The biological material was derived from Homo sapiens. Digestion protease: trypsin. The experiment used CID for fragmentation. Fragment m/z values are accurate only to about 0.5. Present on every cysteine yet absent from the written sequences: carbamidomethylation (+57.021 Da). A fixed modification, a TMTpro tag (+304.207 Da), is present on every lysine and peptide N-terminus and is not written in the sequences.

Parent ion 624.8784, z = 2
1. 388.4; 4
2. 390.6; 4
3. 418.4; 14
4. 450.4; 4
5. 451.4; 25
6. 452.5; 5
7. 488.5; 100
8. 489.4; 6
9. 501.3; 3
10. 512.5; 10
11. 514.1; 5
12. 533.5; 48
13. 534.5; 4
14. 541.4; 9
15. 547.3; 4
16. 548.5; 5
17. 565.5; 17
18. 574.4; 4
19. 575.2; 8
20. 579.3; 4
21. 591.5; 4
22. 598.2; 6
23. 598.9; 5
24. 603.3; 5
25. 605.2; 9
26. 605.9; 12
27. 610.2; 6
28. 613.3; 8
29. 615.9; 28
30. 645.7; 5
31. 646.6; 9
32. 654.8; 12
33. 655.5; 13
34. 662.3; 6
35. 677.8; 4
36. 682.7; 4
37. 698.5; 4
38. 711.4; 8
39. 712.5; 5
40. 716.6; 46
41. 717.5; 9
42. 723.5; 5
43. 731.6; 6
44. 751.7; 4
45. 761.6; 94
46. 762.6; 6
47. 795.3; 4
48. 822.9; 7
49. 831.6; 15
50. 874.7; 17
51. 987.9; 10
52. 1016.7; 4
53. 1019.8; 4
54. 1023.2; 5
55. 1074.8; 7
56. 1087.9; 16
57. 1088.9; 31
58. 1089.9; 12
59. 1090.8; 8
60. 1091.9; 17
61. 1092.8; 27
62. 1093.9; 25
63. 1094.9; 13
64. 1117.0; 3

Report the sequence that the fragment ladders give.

From precursor m/z 624.8784 and charge 2+, the neutral mass comes to 1247.742 Da.

y ions, from the C-terminus, starting at water plus a proton (19.018):
y 488.5: +469.5 = a gap that this step does not resolve
y 716.6: +228.1 = perhaps D + L/I, or E + V, or M + P, or N + N (order unknown)
y 831.6: +115.0 = D
What is left from the last y ion to MH+: 417.1 = L/I with the terminal +304.21

The b ions, taken from the N-terminus, build up from a proton (1.007):
b1 418.4: +417.4 = L/I with the terminal +304.21
b2 533.5: +115.1 = D
b3 646.6: +113.1 = L/I
b4 761.6: +115.0 = D
b5 874.7: +113.1 = L/I
b6 987.9: +113.2 = L/I
b7 1074.8: +86.9 = S
Last b ion to MH+ minus water: 155.9 = R

The peptide IDLDLLSR is the match, with a theoretical mass of 1247.741 Da. Telling L from I takes more than these masses.

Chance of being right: 0.99
Matched peaks: [(488.5, "y(4)"), (761.6, "b(4)"), (533.5, "b(2)"), (716.6, "y(6)"), (615.9, "parent-H2O++"), (874.7, "b(5)"), (831.6, "y(7)"), (418.4, "b(1)"), (987.9, "b(6)"), (717.5, "y(6) 13C"), (646.6, "b(3)"), (1074.8, "b(7)"), (762.6, "b(4) 13C"), (489.4, "y(4) 13C"), (698.5, "y(6)-H2O"), (390.6, "a(1)"), (534.5, "b(2) 13C")]